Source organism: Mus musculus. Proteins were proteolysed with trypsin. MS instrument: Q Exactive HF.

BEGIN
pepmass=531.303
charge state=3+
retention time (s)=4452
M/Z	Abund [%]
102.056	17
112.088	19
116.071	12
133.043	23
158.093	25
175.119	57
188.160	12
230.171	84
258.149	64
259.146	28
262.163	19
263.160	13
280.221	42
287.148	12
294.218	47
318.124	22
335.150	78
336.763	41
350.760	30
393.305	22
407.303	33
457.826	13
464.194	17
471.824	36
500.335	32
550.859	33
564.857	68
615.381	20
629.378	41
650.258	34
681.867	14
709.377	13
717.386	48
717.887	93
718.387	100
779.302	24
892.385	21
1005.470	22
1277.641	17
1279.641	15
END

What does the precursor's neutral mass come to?
1590.887 Da, found by subtracting 1.00728 from the m/z and multiplying the difference by 3.

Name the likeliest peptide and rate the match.
[TMT6plex]-K[TMT6plex]LLEGEEC[Carbamidomethyl]R
Probability correct: 0.99

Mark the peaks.
102.056 [E immonium], 112.088 [R-NH3 immonium], 133.043 [C(cam) immonium], 158.093 [y1-NH3], 175.119 [y1], 230.171 [intact tag], 294.218 [b1²⁺], 318.124 [y2-NH3], 335.150 [y2], 350.760 [b2²⁺], 407.303 [b3²⁺], 464.194 [y3], 471.824 [b4²⁺], 500.335 [b5²⁺], 564.857 [b6²⁺], 629.378 [b7²⁺], 650.258 [y5], 779.302 [y6], 892.385 [y7], 1005.470 [y8]

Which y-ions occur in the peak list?
y1, y2, y3, y5, y6, y7 and y8.